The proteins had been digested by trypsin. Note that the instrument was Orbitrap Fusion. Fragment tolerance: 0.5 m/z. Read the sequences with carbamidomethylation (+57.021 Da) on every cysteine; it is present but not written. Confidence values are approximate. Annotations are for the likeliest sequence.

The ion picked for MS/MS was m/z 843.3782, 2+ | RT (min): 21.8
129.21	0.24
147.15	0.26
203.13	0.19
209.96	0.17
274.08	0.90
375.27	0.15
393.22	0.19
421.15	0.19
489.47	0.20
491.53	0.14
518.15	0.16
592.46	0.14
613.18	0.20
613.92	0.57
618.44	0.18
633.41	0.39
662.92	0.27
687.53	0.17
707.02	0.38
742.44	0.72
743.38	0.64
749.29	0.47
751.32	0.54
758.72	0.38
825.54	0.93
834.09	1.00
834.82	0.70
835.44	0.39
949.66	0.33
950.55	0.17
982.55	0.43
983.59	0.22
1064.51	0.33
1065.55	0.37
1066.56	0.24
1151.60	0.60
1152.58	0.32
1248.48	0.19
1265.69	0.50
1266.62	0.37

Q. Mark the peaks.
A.
147.15 → y1 +K
489.47 → y4 +DKV
618.44 → y5 +E
949.66 → y8 +TTE
1064.51 → y9 +D
1151.60 → y10 +S
1265.69 → y11 +N
633.41 → y11++
707.02 → y12++ +F
742.44 → y13++ +A
203.13 → b2 +SD
274.08 → b3 +A
421.15 → b4 +F
129.21 → y1-H2O
1248.48 → y11-NH3
518.15 → b5-NH3
393.22 → a4
834.09 → p-H2O++
950.55 → y8 M+1
1152.58 → y10 M+1
1266.62 → y11 M+1

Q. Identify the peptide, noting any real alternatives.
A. SDAFNSDTTEEDKVK
Estimated confidence: firm, 99%
Close rivals: none close

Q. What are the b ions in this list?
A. b2, b3 and b4.

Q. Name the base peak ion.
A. The peak at m/z 834.09 belongs to p-H2O++, i.e. the whole peptide after loss of water.

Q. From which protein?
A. 5'-3' exoribonuclease 3 (XRN3, Q9FQ03), residues 518 to 532; number of other genes with the same peptide: 3.